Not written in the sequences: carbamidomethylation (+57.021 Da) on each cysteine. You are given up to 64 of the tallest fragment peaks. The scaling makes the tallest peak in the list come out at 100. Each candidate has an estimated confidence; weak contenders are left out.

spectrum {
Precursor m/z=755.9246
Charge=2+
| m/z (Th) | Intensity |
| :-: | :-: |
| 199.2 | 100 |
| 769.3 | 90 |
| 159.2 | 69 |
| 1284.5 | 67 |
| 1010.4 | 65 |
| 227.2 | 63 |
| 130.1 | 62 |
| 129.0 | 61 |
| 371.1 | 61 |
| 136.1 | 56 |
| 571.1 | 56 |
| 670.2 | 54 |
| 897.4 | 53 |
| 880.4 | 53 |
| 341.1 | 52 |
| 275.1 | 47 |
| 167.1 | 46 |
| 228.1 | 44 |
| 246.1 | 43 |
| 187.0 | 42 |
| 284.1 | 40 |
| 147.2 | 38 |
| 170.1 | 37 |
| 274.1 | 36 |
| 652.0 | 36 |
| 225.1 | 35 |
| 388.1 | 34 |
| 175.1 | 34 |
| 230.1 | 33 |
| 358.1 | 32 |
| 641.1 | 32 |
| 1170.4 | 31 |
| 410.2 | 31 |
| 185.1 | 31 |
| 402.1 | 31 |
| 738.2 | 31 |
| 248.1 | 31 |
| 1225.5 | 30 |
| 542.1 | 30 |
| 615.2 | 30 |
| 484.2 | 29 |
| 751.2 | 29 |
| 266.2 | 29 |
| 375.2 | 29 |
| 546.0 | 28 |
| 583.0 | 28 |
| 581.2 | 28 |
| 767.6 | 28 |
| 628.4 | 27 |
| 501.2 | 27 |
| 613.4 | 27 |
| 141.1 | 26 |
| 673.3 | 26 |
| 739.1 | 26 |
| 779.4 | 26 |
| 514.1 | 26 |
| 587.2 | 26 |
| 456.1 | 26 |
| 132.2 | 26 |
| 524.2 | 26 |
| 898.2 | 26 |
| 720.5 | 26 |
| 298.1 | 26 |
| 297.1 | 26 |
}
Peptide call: ILNCLQVVSLSHK
Probability: 99%
PTMs: only the fixed ones | Chemical formula: C66H115N19O19S | Precursor mass error: +0.6 ppm | Matched intensity: 30% | Backbone bonds with an ion: 10 of 12 | Observed mass: 1509.835 Da | Order taken from the database: H12-K13
Fragment annotation: 129.0: y1-H2O, 284.1: y2, 341.1: b3, 371.1: y3, 484.2: y4, 501.2: b4, 571.1: y5, 670.2: y6, 751.2: y7-H2O, 769.3: y7, 897.4: y8, 898.2: y8 13C, 1010.4: y9, 1170.4: y10, 1284.5: y11

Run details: Species of origin: Plasmodium berghei anka. Recorded for this sample: strain: ANKA; extract: anti-HA co-immunoprecipitation. MS2 resolution: low (0.5 m/z tolerance).